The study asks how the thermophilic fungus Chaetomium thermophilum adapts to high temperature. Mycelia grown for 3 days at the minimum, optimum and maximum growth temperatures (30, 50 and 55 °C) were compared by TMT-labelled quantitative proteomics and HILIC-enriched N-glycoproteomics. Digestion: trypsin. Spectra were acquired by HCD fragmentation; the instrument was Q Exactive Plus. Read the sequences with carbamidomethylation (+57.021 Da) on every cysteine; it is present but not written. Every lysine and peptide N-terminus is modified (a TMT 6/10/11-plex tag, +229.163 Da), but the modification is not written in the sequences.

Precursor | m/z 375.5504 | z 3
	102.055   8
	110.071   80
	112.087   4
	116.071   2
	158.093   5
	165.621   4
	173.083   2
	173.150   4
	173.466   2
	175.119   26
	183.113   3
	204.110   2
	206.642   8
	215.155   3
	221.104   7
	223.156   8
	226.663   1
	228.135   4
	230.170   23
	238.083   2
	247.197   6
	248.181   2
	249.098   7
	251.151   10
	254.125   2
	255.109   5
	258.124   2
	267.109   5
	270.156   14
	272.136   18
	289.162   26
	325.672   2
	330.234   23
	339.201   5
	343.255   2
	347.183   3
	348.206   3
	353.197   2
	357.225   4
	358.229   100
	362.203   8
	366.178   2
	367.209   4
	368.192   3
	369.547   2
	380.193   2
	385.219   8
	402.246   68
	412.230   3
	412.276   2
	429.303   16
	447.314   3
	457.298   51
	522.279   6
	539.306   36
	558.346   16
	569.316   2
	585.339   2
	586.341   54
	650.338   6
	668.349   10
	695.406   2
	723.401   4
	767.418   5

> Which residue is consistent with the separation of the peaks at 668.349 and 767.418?
The spacing of 99.069 matches valine (V), whose residue mass is 99.068.

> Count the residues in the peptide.
Residue count: 7.

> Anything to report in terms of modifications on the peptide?
None.

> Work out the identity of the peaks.
358.229 b1
110.071 immonium H
402.246 y3
586.341 b3
457.298 b2
539.306 y4
175.119 y1
289.162 y2
330.234 a1
230.170 cleaved tag
272.136 y2-NH3
429.303 a2
558.346 a3
270.156 y4 2+
251.151 internal-HL
668.349 y5
223.156 internal-HL-CO
362.203 b4 2+
102.055 immonium E
385.219 y3-NH3
249.098 internal-EH-H2O
650.338 y5-H2O
522.279 y4-NH3
767.418 y6
267.109 internal-EH
158.093 y1-NH3
112.087 immonium R-NH3
723.401 b4
228.135 internal-LN
369.547 precursor-H2O 3+
325.672 y5-H2O 2+
380.193 internal-EHL
695.406 a4
366.178 internal-VEH
569.316 b3-NH3
353.197 b4-H2O 2+

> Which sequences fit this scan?
QVEHLNR (prob. 99%)

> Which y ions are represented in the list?
y1, y2, y3, y4, y5 and y6.

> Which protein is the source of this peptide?
UTP--glucose-1-phosphate uridylyltransferase (CTHT_0053750, G0SBJ0, Chaetomium thermophilum), residues 241 to 247.

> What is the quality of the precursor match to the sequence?
With a calculated m/z of 375.5506, the error comes to -0.6 ppm.